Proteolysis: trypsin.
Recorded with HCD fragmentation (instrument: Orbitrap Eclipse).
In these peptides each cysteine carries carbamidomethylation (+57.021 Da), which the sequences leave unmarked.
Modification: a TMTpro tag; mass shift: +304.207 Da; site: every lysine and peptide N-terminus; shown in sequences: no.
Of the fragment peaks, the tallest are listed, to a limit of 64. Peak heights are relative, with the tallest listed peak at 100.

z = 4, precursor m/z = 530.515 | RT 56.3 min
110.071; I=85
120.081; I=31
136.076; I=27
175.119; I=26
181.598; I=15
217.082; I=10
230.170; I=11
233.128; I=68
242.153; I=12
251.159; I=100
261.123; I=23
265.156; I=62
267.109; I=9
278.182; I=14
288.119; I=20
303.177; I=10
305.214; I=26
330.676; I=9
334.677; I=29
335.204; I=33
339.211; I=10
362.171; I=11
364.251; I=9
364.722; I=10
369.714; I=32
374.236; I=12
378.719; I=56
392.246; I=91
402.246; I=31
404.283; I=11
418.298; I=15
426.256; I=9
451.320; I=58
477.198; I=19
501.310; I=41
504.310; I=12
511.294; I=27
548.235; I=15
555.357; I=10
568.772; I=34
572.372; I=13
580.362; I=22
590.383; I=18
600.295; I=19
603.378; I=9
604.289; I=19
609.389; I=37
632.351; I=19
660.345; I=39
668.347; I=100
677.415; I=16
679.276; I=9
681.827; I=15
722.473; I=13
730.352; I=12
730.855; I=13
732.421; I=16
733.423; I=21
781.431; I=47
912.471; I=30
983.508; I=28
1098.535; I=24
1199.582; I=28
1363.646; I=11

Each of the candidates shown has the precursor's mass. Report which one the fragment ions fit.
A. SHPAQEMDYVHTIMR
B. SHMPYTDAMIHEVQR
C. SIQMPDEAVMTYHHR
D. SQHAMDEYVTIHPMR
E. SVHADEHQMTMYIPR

B: SHMPYTDAMIHEVQR.

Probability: 99%
Interpreted peaks: {"110.071": "imm(H)", "136.076": "imm(Y)", "175.119": "y1", "217.082": "int(TD)", "233.128": "int(PY-CO)", "261.123": "int(PY)", "265.156": "b2 2+", "267.109": "int(HE)", "288.119": "int(TDA)", "303.177": "y2", "305.214": "whole tag", "330.676": "b3 2+", "334.677": "y5 2+", "362.171": "int(PYT)", "364.251": "a1", "392.246": "b1", "402.246": "y3", "477.198": "int(PYTD)", "501.310": "a2", "511.294": "b2-H2O", "548.235": "int(PYTDA)", "568.772": "b7 2+", "600.295": "y10 2+", "604.289": "b8 2+", "632.351": "a3", "660.345": "b3", "668.347": "y5", "679.276": "int(PYTDAM)", "681.827": "y11 2+", "730.352": "y12 2+", "730.855": "y12 2+ M+1", "781.431": "y6", "912.471": "y7", "983.508": "y8", "1098.535": "y9", "1199.582": "y10"}